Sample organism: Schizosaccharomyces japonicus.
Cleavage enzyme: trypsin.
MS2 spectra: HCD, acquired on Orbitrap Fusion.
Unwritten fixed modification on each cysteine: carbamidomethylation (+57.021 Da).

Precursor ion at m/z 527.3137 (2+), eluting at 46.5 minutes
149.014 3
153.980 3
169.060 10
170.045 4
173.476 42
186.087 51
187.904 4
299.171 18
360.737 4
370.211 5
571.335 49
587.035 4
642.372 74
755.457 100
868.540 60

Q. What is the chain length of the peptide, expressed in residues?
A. It contains 9 residues.

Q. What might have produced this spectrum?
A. GQIIAPWIR
Assignment confidence: very strong
Next best: none found

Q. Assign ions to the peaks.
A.
169.060,b2-NH3
186.087,b2
299.171,b3
571.335,y4
642.372,y5
755.457,y6
868.540,y7